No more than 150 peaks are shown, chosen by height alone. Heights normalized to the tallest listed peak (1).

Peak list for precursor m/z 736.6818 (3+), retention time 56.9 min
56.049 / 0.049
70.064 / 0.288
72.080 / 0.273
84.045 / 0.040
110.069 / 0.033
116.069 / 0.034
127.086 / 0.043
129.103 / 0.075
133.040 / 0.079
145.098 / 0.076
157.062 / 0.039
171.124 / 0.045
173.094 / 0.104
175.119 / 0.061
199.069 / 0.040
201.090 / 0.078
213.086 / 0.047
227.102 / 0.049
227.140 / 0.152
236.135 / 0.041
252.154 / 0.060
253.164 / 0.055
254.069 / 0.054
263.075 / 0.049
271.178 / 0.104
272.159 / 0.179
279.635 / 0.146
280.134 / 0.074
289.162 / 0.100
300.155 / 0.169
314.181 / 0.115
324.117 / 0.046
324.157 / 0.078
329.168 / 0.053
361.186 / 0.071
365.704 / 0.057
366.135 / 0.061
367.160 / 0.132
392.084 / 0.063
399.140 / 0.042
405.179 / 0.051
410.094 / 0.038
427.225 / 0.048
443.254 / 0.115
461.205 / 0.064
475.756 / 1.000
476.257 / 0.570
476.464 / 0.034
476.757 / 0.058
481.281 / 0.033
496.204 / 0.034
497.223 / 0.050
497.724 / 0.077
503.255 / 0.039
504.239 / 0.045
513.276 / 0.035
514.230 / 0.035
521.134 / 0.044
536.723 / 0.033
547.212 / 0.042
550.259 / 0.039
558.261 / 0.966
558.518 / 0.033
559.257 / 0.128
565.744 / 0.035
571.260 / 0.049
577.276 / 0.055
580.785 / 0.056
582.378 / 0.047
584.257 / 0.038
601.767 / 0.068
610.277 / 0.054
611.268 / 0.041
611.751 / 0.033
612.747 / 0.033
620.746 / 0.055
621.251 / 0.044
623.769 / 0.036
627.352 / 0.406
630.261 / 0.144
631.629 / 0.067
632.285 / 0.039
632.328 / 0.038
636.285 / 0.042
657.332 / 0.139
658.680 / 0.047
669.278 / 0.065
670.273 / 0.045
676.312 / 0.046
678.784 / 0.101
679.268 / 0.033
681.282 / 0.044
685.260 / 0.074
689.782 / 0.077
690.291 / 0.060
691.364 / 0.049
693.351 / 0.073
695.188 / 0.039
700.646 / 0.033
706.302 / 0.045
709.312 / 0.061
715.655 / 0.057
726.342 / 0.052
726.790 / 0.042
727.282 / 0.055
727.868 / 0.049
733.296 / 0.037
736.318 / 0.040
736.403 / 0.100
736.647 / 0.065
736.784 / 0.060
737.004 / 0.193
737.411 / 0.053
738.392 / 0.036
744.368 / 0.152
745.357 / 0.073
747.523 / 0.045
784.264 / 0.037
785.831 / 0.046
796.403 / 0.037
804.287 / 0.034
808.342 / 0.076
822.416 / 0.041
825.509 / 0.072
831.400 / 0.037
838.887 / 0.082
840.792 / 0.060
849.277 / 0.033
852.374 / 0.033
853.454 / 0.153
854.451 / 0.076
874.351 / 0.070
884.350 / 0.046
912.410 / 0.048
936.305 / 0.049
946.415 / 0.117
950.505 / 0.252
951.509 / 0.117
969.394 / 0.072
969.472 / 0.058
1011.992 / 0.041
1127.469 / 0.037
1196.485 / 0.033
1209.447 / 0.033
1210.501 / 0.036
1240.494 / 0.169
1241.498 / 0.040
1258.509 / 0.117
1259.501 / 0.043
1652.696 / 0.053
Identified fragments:
* 175.119 = y1
* 627.352 = y5
* 314.181 = y5²⁺
* 853.454 = y7
* 427.225 = y7²⁺
* 950.505 = y8
* 475.756 = y8²⁺
* 838.887 = y15²⁺
* 912.410 = y16²⁺
* 1258.509 = b12
* 271.178 = y2-NH3
* 513.276 = y4-NH3
* 738.392 = y6-H2O
* 676.312 = y12-H2O²⁺
* 367.160 = b4-H2O
* 514.230 = b5-H2O
* 571.260 = b6-H2O
* 1240.494 = b12-H2O
* 620.746 = b12-H2O²⁺
* 669.278 = b13-H2O²⁺
* 324.157 = int(PPE)
* 70.064 = imm P
* 84.045 = imm E-H2O
* 110.069 = imm H
* 476.257 = y8²⁺ M+1
* 476.757 = y8²⁺ M+2
* 621.251 = b12-H2O²⁺ M+1
* 854.451 = y7 M+1
* 951.509 = y8 M+1
* 1241.498 = b12-H2O M+1
Best hit: EGPTFGHLGC[Carbamidomethyl]SDPPEPNQLR
Confidence: 90%
Modified residues: carbamidomethylation on C10
Chemical formula: C94H142N28O32S
Calculated monoisotopic mass: 2207.0066 Da
Share of listed intensity explained: 34%
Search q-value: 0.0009
Order not shown by the fragments: E1-T4, G6-D12, P14-E15, P16-L19

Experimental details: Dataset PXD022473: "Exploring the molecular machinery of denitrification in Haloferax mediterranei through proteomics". Species sampled: Haloferax mediterranei ATCC 33500. Conditions of this sample: strain: R-4 (ATCC 33500); material: membrane fraction (detergent micelles); genotype: wild type; treatment: anaerobic with 50 mM nitrate (denitrifying); time: 6 days anaerobic incubation; medium: 20% salt water with 0.5% yeast extract; extract: Triton X-100 solubilised membrane proteins; method: reversed-phase peptide LC, positive ESI QTOF, Auto MS/MS. Enzyme: trypsin. Note that fragmentation was by CID.